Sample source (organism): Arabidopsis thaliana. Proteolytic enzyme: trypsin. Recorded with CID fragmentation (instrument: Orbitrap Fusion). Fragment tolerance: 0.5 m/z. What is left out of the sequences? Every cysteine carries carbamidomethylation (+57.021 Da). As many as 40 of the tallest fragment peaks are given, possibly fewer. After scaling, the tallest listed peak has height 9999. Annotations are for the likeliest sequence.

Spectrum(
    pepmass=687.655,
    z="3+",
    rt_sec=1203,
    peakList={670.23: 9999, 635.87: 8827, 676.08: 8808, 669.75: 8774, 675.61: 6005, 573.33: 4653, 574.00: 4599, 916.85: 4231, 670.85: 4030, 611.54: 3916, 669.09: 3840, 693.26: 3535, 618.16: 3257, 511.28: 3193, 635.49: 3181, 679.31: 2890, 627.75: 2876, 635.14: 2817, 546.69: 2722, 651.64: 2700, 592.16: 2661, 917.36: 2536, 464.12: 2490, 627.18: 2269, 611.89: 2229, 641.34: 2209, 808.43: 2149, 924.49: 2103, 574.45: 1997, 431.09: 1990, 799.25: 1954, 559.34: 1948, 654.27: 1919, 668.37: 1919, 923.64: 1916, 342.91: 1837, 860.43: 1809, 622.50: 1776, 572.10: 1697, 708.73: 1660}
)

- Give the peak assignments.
  m/z 464.12: y4
m/z 592.16: y5 +Q
m/z 693.26: y6 +T
m/z 808.43: y7 +D
m/z 708.73: y12²⁺
m/z 916.85: y17²⁺
m/z 611.54: y17³⁺
m/z 342.91: b3 +EVN
m/z 799.25: b15²⁺
m/z 627.18: b12²⁺ or b7-H2O

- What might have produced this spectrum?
  EVNGGSTHKEVDDTQSTTR
Estimated confidence: 99%
Next best: -

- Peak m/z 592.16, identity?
  The peak at m/z 592.16 is the ion y5, which here means the last 5 residues (QSTTR), charge 1+.

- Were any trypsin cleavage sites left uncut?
  The count is 1, after K9.

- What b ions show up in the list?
  b3 and b15.